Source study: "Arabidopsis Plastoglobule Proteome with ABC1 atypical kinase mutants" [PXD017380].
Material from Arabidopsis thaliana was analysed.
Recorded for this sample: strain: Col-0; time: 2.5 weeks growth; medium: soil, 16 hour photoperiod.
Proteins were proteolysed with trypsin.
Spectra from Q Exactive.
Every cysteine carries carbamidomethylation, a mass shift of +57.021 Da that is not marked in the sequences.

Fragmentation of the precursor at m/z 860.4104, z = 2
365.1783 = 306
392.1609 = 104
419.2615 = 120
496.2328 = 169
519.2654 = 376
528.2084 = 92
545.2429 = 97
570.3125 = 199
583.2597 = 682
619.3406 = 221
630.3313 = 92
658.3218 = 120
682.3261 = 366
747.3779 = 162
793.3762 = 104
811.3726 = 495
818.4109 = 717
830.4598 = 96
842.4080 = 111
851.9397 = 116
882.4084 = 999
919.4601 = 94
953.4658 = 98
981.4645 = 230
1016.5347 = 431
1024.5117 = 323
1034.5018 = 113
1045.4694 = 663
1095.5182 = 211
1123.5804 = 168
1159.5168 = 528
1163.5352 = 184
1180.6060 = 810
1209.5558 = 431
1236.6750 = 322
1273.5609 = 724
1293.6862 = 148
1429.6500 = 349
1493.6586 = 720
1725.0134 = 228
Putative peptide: LLGYNNYAEVSMAM[Oxidation]K
Est. probability: 60%
Alternative assignments: LLGYNNYAEVSM[Oxidation]AMK 40%
These differ only in where the modification sits.
Peak assignments (first sequence):
365.1783 = 306 unassigned
392.1609 = 104 int(YNN)
419.2615 = 120 unassigned
496.2328 = 169 y(4)
519.2654 = 376 y(5)-CH4SO
528.2084 = 92 unassigned
545.2429 = 97 unassigned
570.3125 = 199 unassigned
583.2597 = 682 y(5)
619.3406 = 221 unassigned
630.3313 = 92 unassigned
658.3218 = 120 b(6)-NH3
682.3261 = 366 y(6)
747.3779 = 162 y(7)-CH4SO
793.3762 = 104 unassigned
811.3726 = 495 y(7)
818.4109 = 717 y(8)-CH4SO
830.4598 = 96 unassigned
842.4080 = 111 unassigned
851.9397 = 116 unassigned
882.4084 = 999 y(8)
919.4601 = 94 unassigned
953.4658 = 98 unassigned
981.4645 = 230 unassigned
1016.5347 = 431 unassigned
1024.5117 = 323 unassigned
1034.5018 = 113 unassigned
1045.4694 = 663 y(9)
1095.5182 = 211 y(10)-CH4SO
1123.5804 = 168 unassigned
1159.5168 = 528 y(10)
1163.5352 = 184 unassigned
1180.6060 = 810 unassigned
1209.5558 = 431 y(11)-CH4SO
1236.6750 = 322 unassigned
1273.5609 = 724 y(11)
1293.6862 = 148 unassigned
1429.6500 = 349 y(13)-CH4SO
1493.6586 = 720 y(13)
1725.0134 = 228 unassigned